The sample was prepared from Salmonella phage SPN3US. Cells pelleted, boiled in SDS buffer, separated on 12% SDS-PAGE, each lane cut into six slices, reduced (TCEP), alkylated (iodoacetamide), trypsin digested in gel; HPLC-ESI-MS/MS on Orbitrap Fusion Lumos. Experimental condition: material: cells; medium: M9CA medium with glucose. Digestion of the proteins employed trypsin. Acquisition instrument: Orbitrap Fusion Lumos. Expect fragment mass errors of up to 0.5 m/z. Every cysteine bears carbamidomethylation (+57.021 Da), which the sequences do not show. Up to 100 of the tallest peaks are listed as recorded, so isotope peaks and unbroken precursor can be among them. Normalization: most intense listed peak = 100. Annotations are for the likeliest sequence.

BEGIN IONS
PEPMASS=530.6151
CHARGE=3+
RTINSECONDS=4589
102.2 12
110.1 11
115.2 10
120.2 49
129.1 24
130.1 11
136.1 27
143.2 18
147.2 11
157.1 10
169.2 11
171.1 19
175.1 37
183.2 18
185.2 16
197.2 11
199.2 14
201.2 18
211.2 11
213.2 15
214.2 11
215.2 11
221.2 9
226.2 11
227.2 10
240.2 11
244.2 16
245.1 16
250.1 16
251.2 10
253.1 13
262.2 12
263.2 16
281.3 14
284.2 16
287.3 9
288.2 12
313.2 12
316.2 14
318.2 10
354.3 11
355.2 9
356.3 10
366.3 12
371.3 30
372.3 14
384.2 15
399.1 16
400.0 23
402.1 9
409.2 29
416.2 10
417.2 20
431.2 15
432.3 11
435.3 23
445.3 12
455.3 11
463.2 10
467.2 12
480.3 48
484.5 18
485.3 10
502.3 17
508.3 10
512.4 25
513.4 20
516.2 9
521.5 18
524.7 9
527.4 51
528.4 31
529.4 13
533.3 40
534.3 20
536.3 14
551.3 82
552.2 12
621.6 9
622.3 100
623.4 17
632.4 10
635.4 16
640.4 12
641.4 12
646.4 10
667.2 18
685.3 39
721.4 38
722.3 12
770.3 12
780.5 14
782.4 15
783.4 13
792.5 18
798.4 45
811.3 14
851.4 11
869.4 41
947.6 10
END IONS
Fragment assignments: 175.1 = y1+; 262.2 = y2+; 409.2 = y3+; 480.3 = y4+; 551.3 = y5+; 622.3 = y6+; 721.4 = y7+; 792.5 = y8+; 169.2 = b2+; 384.2 = b4+; 455.3 = b5+; 685.3 = b7+; 798.4 = b8+; 869.4 = b9+; 435.3 = b9++; 157.1 = y1-H2O+; 245.1 = y2-NH3+; 463.2 = y4-NH3+; 533.3 = y5-H2O+; 120.2 = F immonium; 552.2 = y5+ iso1; 623.4 = y6+ iso1; 722.3 = y7+ iso1
Match: APQSATEIAVAAAFSR
Chance of being right: 99%
PTMs: none
Formula: C69H112N20O23
Intensity explained: 39%
Bonds covered: 12 of 15
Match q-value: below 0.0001
Neutral mass: 1588.823 Da